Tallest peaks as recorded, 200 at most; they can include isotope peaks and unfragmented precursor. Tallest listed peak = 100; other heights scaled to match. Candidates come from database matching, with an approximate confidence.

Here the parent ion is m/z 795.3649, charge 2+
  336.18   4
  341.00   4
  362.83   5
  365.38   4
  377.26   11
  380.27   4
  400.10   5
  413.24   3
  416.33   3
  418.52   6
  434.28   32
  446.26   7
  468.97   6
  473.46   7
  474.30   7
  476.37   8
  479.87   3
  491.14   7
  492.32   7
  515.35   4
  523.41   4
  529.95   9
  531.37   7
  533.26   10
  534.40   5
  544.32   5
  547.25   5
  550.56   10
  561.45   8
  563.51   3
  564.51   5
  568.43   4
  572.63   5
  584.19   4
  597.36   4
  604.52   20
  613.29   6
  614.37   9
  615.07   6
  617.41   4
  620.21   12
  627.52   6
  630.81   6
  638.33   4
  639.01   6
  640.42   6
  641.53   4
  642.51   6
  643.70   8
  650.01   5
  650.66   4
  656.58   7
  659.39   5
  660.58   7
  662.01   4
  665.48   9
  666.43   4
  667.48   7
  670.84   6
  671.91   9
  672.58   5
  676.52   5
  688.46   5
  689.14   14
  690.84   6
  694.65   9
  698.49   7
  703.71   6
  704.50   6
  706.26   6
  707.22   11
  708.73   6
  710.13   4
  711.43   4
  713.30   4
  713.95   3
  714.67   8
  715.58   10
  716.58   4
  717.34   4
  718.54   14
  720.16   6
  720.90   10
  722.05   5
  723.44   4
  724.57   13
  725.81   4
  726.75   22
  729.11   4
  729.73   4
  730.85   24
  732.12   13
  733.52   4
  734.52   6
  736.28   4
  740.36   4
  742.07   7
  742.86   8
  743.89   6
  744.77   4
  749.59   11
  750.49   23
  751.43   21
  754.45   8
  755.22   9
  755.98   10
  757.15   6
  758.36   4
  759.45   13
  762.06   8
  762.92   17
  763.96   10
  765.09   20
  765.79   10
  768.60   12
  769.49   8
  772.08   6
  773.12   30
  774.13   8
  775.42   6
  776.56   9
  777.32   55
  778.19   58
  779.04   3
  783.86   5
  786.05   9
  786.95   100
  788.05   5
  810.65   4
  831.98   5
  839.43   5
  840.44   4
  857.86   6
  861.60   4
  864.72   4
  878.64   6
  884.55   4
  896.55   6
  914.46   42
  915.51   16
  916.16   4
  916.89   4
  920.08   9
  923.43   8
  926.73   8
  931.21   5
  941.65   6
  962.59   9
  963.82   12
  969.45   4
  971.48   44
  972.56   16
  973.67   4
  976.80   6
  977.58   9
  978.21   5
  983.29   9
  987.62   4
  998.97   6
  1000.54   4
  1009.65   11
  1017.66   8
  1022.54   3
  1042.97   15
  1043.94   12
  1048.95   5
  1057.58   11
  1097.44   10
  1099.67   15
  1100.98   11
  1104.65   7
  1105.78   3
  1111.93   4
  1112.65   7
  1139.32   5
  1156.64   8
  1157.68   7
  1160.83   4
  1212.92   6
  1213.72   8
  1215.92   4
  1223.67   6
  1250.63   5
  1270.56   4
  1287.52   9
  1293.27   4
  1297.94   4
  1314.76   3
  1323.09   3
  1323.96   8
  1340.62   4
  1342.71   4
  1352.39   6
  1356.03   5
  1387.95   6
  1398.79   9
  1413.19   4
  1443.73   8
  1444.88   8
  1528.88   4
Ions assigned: no assignments
Plausible peptides: unassigned

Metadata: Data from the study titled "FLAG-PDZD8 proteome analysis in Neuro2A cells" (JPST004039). The sample was obtained from Mus musculus. The study identifies proteins that associate with PDZD8 in mouse Neuro2A cells. FLAG-PDZD8 complexes were immunopurified from cells stably expressing FLAG-PDZD8 or a control vector, separated by SDS-PAGE and analysed by shotgun proteomics, with proteins found in the control subtracted. Protease: trypsin. The data come from LTQ Orbitrap. Expect fragment mass errors of up to 0.5 m/z.